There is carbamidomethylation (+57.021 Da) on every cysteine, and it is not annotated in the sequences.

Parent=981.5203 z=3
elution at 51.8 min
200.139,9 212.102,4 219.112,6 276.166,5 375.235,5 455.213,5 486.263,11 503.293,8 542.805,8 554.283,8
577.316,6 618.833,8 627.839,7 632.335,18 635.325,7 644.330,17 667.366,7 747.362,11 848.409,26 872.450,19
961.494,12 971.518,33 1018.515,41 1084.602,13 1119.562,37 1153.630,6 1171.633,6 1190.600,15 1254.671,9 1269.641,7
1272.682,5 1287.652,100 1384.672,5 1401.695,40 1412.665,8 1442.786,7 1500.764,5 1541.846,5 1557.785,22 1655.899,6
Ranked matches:
- AFAKPIDEVLSTLGVNPATGLTDEQVTR (99%)
Mods: none
Molecular formula: C129H212N34O44
Cleavages seen: 20 of 27
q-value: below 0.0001
Protein match: Calcium-transporting ATPase (CTHT_0054200, G0SBN4)
Residues: 4-31
Species: Chaetomium thermophilum
Ions assigned: 276.166 is y2, 375.235 is y3, 503.293 is y4, 632.335 is y5, 747.362 is y6, 848.409 is y7, 961.494 is y8, 1018.515 is y9, 1119.562 is y10, 1190.600 is y11, 1287.652 is y12, 644.330 is y12^2, 1401.695 is y13, 1500.764 is y14, 1557.785 is y15, 219.112 is b2, 872.450 is b8, 971.518 is b9, 486.263 is b9^2, 1084.602 is b10, 542.805 is b10^2, 1171.633 is b11, 1272.682 is b12, 1442.786 is b14, 1541.846 is b15, 1655.899 is b16, 1269.641 is y12-H2O, 635.325 is y12-H2O^2, 1384.672 is y13-NH3, 1153.630 is b11-H2O, 577.316 is b11-H2O^2, 1254.671 is b12-H2O, 627.839 is b12-H2O^2, 200.139 is internal AK, 212.102 is internal NP, 455.213 is internal PIDE, 554.283 is internal PIDEV, 667.366 is internal PIDEVL

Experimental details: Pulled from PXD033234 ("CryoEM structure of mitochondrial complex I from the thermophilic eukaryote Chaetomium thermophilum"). The specimen is from Thermochaetoides thermophila. Experimental condition: material: purified mitochondrial complex I. The peptides come from proteins digested with trypsin. Mass spectrometer Orbitrap Fusion Lumos, fragmentation HCD.